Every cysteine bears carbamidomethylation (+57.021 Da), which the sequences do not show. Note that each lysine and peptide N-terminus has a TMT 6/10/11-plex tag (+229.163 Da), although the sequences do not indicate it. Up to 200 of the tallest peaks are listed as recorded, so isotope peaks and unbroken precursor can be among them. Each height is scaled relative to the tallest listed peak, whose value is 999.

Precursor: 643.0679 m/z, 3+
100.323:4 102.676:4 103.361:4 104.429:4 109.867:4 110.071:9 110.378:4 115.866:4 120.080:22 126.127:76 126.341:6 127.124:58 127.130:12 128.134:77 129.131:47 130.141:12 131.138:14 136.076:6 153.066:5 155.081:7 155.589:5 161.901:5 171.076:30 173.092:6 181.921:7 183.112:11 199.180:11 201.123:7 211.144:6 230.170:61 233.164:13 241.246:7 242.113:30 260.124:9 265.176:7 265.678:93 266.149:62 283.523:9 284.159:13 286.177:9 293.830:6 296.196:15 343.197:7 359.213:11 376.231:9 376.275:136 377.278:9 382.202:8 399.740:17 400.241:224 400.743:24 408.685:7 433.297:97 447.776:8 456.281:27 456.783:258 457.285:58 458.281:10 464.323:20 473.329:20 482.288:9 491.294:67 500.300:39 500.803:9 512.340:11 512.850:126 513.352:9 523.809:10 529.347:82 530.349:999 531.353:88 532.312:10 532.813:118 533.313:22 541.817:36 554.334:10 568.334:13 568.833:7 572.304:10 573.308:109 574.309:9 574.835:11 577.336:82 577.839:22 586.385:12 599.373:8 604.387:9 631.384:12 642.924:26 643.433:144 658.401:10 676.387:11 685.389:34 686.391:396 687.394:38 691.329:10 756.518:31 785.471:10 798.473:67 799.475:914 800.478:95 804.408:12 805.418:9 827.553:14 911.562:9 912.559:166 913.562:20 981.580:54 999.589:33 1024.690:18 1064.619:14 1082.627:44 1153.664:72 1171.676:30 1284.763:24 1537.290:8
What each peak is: 376.275 (y1); 433.297 (y2); 530.349 (y3); 265.678 (y3^2+); 756.518 (y5); 827.553 (y6); 359.213 (b1); 458.281 (b2); 573.308 (b3); 686.391 (b4); 799.475 (b5); 912.559 (b6); 999.589 (b7); 1171.676 (b9); 1284.763 (b10); 512.340 (y3-H2O); 981.580 (b7-H2O); 1082.627 (b8-H2O); 1153.664 (b9-H2O); 658.401 (a4); 155.081 (internal-PG); 173.092 (internal-TA); 183.112 (internal-IS-H2O); 201.123 (internal-IS); 211.144 (internal-IP); 242.113 (internal-STA-H2O); 260.124 (internal-STA); 286.177 (internal-TAL); 230.170 (whole tag); 126.127 (reporter ion); 127.124 (reporter ion); 127.130 (reporter ion); 128.134 (reporter ion); 129.131 (reporter ion); 130.141 (reporter ion); 131.138 (reporter ion); 377.278 (y1 isotope); 531.353 (y3 isotope); 574.309 (b3 isotope); 687.394 (b4 isotope); 800.478 (b5 isotope); 913.562 (b6 isotope)
What it could be: {"EVDILISTALIPGK": "99%"}
Formula: C83[13C]8H157N17[15N]2O25; Source protein: proton-translocating NAD(P)(+) transhydrogenase (NNT, A0ABI7ZK95); Location: 312-325; Observed mass: 1926.182 Da; Order not shown by the fragments: none

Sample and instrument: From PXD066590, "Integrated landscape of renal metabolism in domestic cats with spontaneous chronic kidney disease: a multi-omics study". Derived from Felis catus. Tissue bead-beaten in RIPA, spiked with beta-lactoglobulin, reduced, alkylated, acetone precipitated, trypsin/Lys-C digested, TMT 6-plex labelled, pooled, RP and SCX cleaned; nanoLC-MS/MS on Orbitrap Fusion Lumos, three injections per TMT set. Recorded for this sample: material: kidney medulla. Enzyme used for proteolysis: trypsin. Spectra from Orbitrap Fusion Lumos.